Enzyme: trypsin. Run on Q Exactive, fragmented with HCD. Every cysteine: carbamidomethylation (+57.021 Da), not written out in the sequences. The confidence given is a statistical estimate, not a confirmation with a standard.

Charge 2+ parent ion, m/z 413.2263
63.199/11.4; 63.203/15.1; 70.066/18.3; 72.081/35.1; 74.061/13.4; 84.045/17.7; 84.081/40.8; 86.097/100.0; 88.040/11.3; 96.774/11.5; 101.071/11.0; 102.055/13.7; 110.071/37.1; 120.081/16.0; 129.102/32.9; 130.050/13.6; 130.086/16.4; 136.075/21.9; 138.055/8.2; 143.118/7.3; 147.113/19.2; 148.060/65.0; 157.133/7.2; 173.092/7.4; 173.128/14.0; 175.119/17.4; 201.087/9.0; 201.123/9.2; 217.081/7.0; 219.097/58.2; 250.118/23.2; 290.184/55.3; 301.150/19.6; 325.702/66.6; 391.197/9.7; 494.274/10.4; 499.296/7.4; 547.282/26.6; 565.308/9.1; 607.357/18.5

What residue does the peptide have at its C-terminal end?
E, that is, glutamate.

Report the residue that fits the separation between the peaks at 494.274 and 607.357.
Measured gap 113.083 versus residue mass 113.084: a match to leucine or isoleucine (L/I).

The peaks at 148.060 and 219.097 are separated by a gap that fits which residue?
It works out to 71.037, which fits alanine (A) (residue mass 71.037).

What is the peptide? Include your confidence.
HKDLIAE
Match confidence: 90%

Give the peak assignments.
[(148.06, "y1"), (219.10, "y2"), (494.27, "b4"), (607.36, "b5"), (130.05, "y1-H2O"), (201.09, "y2-H2O"), (84.05, "imm(E-H2O)"), (84.08, "imm(K-NH3)"), (86.10, "imm(L/I)"), (88.04, "imm(D)"), (102.06, "imm(E)"), (110.07, "imm(H)")]

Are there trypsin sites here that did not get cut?
1, after K2.

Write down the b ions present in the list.
b4 and b5.